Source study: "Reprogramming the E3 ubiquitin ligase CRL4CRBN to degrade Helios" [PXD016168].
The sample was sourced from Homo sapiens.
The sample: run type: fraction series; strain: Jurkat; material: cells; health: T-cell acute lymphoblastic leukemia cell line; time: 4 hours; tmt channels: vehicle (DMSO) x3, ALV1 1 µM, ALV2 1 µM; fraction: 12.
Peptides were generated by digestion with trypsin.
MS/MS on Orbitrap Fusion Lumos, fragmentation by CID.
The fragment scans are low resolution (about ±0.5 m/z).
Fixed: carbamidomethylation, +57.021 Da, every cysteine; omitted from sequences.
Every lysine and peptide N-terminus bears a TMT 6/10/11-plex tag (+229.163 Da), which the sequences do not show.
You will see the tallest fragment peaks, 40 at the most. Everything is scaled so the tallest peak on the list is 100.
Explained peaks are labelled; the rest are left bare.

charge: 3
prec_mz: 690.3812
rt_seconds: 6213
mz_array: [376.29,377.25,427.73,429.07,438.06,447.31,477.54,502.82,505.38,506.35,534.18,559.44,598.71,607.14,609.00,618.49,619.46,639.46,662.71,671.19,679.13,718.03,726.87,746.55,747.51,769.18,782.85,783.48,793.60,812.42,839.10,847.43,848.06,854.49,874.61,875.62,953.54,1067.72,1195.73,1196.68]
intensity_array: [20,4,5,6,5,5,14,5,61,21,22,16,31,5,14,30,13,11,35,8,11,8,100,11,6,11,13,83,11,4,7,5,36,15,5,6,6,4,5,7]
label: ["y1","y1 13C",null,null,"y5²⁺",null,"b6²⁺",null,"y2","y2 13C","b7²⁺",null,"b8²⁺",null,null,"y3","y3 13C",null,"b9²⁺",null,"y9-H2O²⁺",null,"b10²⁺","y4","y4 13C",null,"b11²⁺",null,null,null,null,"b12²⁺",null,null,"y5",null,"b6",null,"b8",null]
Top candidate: SHQIEELEQQIEK [almost certain, 99%]
PTMs: only the fixed ones; Elemental formula: C84[13C]8H151N21[15N]2O30; Precursor error: +0.6 ppm; Intensity explained: 61%; Backbone bonds with an ion: 7 of 12; Protein match: Kinesin-like protein KIF20B (KIF20B, Q96Q89); Residues the ladder does not order: S1-E6